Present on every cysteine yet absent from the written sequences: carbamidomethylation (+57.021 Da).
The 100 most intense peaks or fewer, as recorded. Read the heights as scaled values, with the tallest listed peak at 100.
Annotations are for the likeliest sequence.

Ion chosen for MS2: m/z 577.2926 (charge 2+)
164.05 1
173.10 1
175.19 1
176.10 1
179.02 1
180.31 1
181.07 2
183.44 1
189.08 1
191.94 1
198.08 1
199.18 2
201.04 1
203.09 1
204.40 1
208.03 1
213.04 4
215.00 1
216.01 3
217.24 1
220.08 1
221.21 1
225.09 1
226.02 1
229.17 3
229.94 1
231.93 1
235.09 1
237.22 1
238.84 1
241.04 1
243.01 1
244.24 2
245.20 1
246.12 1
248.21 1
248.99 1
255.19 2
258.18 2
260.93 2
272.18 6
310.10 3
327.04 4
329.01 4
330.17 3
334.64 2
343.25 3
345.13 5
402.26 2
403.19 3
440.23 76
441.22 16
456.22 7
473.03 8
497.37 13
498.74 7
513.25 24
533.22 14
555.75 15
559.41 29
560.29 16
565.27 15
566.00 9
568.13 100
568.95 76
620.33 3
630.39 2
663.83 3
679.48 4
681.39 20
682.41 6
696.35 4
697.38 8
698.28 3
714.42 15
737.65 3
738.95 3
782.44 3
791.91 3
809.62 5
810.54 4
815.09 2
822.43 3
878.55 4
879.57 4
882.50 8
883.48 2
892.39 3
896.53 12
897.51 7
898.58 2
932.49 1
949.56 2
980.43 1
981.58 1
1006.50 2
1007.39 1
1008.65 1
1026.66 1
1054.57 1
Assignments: 272.18 = y2, 343.25 = y3, 440.23 = y4, 681.39 = y6, 809.62 = y7, 896.53 = y8, 497.37 = y9²⁺, 258.18 = b2, 345.13 = b3, 473.03 = b4, 714.42 = b6, 882.50 = b8, 878.55 = y8-H2O, 327.04 = b3-H2O, 456.22 = b4-NH3, 696.35 = b6-H2O, 697.38 = b6-NH3, 441.22 = y4+i, 682.41 = y6+i, 698.28 = b6-NH3+i, 883.48 = b8+i, 897.51 = y8+i
ID: CPSQLQPAPR
Assignment confidence: confident
PTMs: only the fixed ones | Precursor error: -0.3 ppm | Share of listed intensity explained: 36% | Cleavages seen: 7 of 9 | Protein: Insulin receptor substrate 1 (IRS1, P35568) | Position in protein: 923-932 | Protein's organism: Homo sapiens | Observed mass: 1152.571 Da | Residues whose order the peaks leave open: L5-Q6, P9-R10

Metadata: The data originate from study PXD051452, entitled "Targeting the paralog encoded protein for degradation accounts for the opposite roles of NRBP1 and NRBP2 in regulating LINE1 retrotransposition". Sampled organism(s): Homo sapiens. Sample details: strain: MCF-7; material: cells; extract: immunoprecipitate, in-gel trypsin digest. Protease for the digest: trypsin. Fragment tolerance: 0.5 m/z.